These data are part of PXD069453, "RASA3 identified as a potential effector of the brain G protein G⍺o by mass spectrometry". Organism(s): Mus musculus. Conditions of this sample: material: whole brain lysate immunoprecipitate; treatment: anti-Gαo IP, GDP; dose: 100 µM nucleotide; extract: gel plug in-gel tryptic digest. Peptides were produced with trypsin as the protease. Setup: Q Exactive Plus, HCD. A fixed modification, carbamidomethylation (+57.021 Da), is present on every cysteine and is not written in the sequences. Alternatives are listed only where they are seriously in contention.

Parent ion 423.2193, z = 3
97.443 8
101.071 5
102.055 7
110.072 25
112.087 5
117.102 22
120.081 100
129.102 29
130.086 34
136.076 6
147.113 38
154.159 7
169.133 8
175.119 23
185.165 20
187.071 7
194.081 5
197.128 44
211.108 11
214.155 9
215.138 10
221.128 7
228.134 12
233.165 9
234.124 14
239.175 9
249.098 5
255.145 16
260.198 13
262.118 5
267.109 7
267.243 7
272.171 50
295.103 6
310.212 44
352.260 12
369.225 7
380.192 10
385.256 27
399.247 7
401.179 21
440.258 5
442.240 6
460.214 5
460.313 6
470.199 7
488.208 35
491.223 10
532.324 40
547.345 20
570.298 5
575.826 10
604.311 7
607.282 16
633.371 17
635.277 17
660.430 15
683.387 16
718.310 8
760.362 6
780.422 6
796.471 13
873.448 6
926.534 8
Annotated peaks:
mz,ion
102.055,immonium E
112.087,immonium R-NH3
120.081,immonium F
175.119,y1
255.145,y2-NH3
272.171,y2
385.256,y3
401.179,b3
460.214,a4
470.199,b4-H2O
488.208,b4
532.324,y4
607.282,a5
633.371,y5
635.277,b5
718.310,b6-H2O
Proposed peptides:
- REDSFTFIPR - 0.99
PTMs: none | Elemental formula: C57H86N16O17 | Calculated monoisotopic mass: 1266.6357 Da | Intensity explained: 40% | Backbone bonds with an ion: 7 of 9 | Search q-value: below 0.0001 | Species: Mus musculus | Neutral mass: 1266.636 Da | Residues whose order the peaks leave open: R1-D3
Further peaks fit a co-eluting peptide: VQIEHISSLIK [z=3] - y1 147.113, b2 228.134, y2 260.198, y4 460.313, y5 547.345, y6 660.430, y8 926.534